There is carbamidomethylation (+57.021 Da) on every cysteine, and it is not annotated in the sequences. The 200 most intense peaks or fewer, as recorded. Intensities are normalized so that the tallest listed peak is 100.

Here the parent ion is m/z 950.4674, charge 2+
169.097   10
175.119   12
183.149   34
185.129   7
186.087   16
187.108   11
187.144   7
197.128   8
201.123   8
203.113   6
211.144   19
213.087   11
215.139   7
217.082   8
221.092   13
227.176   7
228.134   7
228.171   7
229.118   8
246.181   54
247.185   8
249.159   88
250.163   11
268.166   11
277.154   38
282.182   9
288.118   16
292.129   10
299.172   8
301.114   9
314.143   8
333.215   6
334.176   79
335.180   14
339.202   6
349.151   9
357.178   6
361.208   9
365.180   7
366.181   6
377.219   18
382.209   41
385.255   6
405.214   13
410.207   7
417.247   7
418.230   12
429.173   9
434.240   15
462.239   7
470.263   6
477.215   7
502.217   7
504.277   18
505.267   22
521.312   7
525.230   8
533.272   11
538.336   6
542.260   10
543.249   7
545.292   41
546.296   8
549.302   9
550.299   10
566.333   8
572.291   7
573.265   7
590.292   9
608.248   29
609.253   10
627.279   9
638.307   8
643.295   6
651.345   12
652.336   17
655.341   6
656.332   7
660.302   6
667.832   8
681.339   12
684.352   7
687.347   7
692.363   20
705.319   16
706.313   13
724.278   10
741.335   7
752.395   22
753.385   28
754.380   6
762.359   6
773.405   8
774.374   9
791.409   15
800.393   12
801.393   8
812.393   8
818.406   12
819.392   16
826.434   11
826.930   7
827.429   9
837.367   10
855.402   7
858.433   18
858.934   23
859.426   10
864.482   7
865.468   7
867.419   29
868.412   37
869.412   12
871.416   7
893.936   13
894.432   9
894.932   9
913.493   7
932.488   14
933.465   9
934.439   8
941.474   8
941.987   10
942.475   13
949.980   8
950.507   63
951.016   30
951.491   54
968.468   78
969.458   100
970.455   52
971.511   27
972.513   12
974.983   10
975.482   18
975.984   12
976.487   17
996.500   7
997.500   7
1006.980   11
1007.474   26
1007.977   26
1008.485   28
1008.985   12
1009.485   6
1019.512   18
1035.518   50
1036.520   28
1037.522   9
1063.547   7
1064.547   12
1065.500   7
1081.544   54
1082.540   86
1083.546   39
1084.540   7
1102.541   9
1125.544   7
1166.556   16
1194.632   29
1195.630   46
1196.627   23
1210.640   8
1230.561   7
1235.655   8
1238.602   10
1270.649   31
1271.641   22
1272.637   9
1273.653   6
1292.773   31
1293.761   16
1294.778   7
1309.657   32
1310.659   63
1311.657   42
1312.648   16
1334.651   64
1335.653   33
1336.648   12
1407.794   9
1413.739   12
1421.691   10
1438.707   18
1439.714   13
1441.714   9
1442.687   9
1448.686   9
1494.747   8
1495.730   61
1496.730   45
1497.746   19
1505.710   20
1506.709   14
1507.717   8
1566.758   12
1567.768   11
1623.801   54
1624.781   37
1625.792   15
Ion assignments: 246.181 y(2) +VK | 361.208 y(3) +N[Deamidated] | 418.230 y(4) +G | 505.267 y(5) +S | 652.336 y(6) +F | 753.385 y(7) +T | 868.412 y(8) +D | 969.458 y(9) +T | 1082.540 y(10) +L | 1195.630 y(11) +L | 1310.659 y(12) +D | 1438.707 y(13) +Q | 1495.730 y(14) +G | 1566.758 y(15) +A | 1623.801 y(16) +G | 812.393 y(16)++ | 893.936 y(17)++ +Y | 277.154 b(2) +LY | 334.176 b(3) +G | 405.214 b(4) +A | 462.239 b(5) +G | 590.292 b(6) +Q | 705.319 b(7) +D | 818.406 b(8) +L | 228.171 y(2)-H2O | 1064.547 y(10)-H2O | 1065.500 y(10)-NH3 | 1421.691 y(13)-NH3 | 572.291 b(6)-H2O | 573.265 b(6)-NH3 | 800.393 b(8)-H2O | 913.493 b(9)-H2O | 249.159 a(2) | 377.219 a(4) | 434.240 a(5) | 941.474 precursor-H2O++ | 186.087 int. GQ | 187.144 int. LT-CO | 197.128 int. LT-H2O | 201.123 int. DL-CO | 215.139 int. LT | 217.082 int. TD | 221.092 int. YG | 227.176 int. LL | 229.118 int. DL | 292.129 int. YGA | 301.114 int. GQD | 349.151 int. YGAG | 357.178 int. QDL | 470.263 int. QDLL | 247.185 y(2) isotope | 250.163 a(2) isotope | 335.180 b(3) isotope | 801.393 b(8)-H2O isotope | 869.412 y(8) isotope | 894.432 y(17)++ isotope | 894.932 y(17)++ 2nd isotope | 970.455 y(9) isotope | 1083.546 y(10) isotope | 1084.540 y(10) 2nd isotope | 1196.627 y(11) isotope | 1311.657 y(12) isotope | 1439.714 y(13) isotope | 1496.730 y(14) isotope | 1497.746 y(14) 2nd isotope | 1567.768 y(15) isotope
Plausible peptides: {"LYGAGQDLLTDTFSGN[Deamidated]VK": "99%"}
Elemental formula: C84H130N20O30
Calculated mass: 1898.9262 Da
Precursor error: -3.1 ppm
Explained intensity: 42%
Backbone bonds with an ion: 16 of 17
Source protein: Fructose-1,6-bisphosphate aldolase/phosphatase (fbp, O67659)
Protein positions: 89-106
Order taken from the database: V17-K18

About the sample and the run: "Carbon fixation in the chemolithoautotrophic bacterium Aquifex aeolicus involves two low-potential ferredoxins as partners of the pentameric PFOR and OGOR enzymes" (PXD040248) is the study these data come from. Sampled organism(s): Aquifex aeolicus. Protein digestion was performed with trypsin. Mass spectrometer: Q Exactive. Fragmentation method: HCD.